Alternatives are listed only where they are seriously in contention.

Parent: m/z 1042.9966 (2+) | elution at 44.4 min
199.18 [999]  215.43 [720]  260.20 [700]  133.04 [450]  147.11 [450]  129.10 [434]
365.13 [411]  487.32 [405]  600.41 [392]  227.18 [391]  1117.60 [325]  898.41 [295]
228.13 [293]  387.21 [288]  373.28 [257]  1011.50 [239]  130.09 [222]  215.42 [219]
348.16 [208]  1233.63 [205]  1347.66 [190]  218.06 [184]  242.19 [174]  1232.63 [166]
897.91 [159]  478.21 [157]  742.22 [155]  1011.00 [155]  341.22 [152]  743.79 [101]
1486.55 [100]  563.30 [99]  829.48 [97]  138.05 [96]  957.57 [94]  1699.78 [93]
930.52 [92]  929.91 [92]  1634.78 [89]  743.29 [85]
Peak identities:
- y1, 147.11
- y2, 260.20
- y3, 373.28
- y4, 487.32
- y5, 600.41
- y7, 829.48
- y8, 957.57
- y9, 1117.60
- y10, 1232.63
- y11, 1347.66
- y15²⁺, 929.91
- b2, 227.18
- b3, 387.21
- b12²⁺, 743.29
- y1-H2O, 129.10
- y1-NH3, 130.09
- y2-H2O, 242.19
- y14-CH4SO, 1634.78
- y15-CH4SO²⁺, 897.91
- a2, 199.18
- p-CH4SO²⁺, 1011.00
- int(C(cam)G), 218.06
- int(IN), 228.13
- int(INI), 341.22
- int(C(cam)GF), 365.13
- int(IC(cam)GF), 478.21
- imm(C(cam)), 133.04
- b12²⁺+i, 743.79
- y15-CH4SO²⁺+i, 898.41
- p-CH4SO²⁺+i, 1011.50
- y10+i, 1233.63
Sequence: LIC(cam)GFM(ox)DDC(cam)KNDINILK
ID confidence: very high
Modified residues: carbamidomethylation on C3, oxidation on M6 and carbamidomethylation on C9
Chemical formula: C88H145N23O29S3
Calculated monoisotopic mass: 2083.9741 Da
Error: +2.2 ppm
Intensity explained: 83%
Cleavages seen: 12 of 16
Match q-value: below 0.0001
Protein: Golgi apparatus protein 1 (GLG1, Q92896)
Species: Homo sapiens
Stretches of unproven order: G4-M6, N11-D12

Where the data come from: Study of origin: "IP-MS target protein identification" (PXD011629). Conditions of this sample: material: SDS-PAGE gel band of immunoprecipitate; treatment: immunoprecipitation with monoclonal antibody; extract: antibody pull-down, in-gel digest. For digestion, trypsin was used. Fragmentation | HCD.